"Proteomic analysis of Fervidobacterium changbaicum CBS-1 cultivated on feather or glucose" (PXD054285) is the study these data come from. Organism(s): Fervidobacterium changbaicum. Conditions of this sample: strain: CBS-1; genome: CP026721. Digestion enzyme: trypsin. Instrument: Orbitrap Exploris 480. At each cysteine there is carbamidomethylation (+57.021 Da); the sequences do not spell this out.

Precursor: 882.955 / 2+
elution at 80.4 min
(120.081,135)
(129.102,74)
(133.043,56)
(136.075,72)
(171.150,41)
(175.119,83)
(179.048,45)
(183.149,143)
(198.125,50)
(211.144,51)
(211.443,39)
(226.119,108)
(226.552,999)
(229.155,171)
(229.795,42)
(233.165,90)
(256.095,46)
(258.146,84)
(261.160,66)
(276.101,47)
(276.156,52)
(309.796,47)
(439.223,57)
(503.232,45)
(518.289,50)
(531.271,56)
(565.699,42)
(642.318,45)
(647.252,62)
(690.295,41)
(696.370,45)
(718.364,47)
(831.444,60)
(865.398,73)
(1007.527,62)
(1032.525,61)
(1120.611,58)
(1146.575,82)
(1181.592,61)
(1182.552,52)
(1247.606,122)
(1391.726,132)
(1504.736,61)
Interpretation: LFGSLTNSNIAEEIEK
Estimated probability: 99%
PTMs: none
Formula: C77H125N19O28
Calculated mass: 1763.8941 Da
From protein: Large ribosomal subunit protein bL9 (rplI, A0ABX5QRL1)
Protein positions: 89-104
Residues the ladder does not order: L1-F2, G3-L5, S8-N9, A11-E12, E13-I14, E15-K16
Peak annotations:
(120.081,135) [imm F]
(129.102,74) [y1-H2O]
(133.043,56) [n/a]
(136.075,72) [n/a]
(171.150,41) [n/a]
(175.119,83) [n/a]
(179.048,45) [n/a]
(183.149,143) [n/a]
(198.125,50) [n/a]
(211.144,51) [n/a]
(211.443,39) [n/a]
(226.119,108) [n/a]
(226.552,999) [n/a]
(229.155,171) [n/a]
(229.795,42) [n/a]
(233.165,90) [a2]
(256.095,46) [n/a]
(258.146,84) [y2-H2O]
(261.160,66) [b2]
(276.101,47) [n/a]
(276.156,52) [y2]
(309.796,47) [n/a]
(439.223,57) [n/a]
(503.232,45) [n/a]
(518.289,50) [b5]
(531.271,56) [n/a]
(565.699,42) [n/a]
(642.318,45) [n/a]
(647.252,62) [n/a]
(690.295,41) [n/a]
(696.370,45) [n/a]
(718.364,47) [y6]
(831.444,60) [y7]
(865.398,73) [n/a]
(1007.527,62) [n/a]
(1032.525,61) [y9]
(1120.611,58) [n/a]
(1146.575,82) [y10]
(1181.592,61) [n/a]
(1182.552,52) [n/a]
(1247.606,122) [b12]
(1391.726,132) [n/a]
(1504.736,61) [y14]